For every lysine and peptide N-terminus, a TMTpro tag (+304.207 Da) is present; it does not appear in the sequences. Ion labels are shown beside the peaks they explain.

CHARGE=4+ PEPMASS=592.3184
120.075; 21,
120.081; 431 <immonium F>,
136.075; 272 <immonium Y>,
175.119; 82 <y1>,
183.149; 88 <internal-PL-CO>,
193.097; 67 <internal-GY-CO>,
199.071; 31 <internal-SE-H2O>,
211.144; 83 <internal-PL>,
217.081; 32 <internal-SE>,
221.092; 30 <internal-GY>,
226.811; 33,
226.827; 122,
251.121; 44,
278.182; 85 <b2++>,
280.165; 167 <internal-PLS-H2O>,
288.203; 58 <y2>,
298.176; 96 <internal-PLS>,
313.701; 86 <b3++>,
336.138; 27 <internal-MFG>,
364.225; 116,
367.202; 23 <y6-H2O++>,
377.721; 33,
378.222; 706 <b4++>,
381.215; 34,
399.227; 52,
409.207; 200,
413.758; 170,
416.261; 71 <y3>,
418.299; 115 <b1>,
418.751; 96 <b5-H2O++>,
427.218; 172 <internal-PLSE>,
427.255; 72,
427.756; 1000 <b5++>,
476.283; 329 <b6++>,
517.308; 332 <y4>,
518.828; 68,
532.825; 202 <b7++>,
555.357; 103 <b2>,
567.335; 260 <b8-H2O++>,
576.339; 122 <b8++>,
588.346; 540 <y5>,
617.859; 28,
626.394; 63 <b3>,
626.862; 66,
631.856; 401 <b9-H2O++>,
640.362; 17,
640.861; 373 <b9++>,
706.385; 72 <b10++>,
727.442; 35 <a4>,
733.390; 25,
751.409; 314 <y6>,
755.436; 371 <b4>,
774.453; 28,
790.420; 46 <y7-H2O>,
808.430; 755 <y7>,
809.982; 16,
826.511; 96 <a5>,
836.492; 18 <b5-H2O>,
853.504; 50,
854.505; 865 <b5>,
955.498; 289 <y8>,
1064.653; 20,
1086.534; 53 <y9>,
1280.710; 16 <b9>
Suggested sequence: IHAEVPLSEMFGYATQLR (confident)
PTMs: only the fixed ones | Chemical formula: C101[13C]7H169N25[15N]2O30S | Theoretical neutral mass: 2365.2425 Da | Residues whose order the peaks leave open: none

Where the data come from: The sample was digested using trypsin. The experiment used Orbitrap Fusion Lumos as its mass spectrometer.